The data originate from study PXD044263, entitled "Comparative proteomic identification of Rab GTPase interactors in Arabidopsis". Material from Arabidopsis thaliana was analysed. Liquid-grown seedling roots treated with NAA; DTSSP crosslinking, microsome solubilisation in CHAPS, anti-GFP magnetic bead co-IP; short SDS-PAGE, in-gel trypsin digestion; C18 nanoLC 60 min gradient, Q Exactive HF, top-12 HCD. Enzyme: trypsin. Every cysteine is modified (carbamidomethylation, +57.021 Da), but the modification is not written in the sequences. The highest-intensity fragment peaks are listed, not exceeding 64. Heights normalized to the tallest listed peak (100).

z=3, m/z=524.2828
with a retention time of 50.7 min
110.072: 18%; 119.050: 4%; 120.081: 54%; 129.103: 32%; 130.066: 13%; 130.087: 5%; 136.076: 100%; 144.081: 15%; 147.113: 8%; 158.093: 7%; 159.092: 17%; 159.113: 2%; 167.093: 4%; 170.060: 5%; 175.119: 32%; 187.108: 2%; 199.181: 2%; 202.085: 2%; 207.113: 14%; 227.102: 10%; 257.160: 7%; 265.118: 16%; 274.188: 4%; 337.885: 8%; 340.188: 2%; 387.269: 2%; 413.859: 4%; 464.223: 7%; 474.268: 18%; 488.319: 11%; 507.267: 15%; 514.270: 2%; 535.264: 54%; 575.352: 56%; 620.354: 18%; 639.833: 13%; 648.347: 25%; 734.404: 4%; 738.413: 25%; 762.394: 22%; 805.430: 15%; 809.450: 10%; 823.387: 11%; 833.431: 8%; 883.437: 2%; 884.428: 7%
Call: RYSGALNAYSTIVR, 99%
Mods: none; Chemical formula: C69H111N21O21; Error: +0.1 ppm; Intensity explained: 59%; Bonds covered: 10 of 13; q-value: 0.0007; Source protein: Mitochondrial uncoupling protein 1 (PUMP1, O81845); Species: Arabidopsis thaliana; Measured neutral mass: 1569.827 Da; Residues whose order the peaks leave open: R1-G4
Fragment ions: 136.076 = immonium Y | 575.352 = y5 | 535.264 = b5 | 175.119 = y1 | 738.413 = y6 | 648.347 = b6 | 762.394 = b7 | 620.354 = a6 | 507.267 = a5 | 805.430 = a8 | 488.319 = y4 | 809.450 = y7 | 833.431 = b8 | 464.223 = b4 | 158.093 = y1-17 | 257.160 = y2-17 | 274.188 = y2 | 387.269 = y3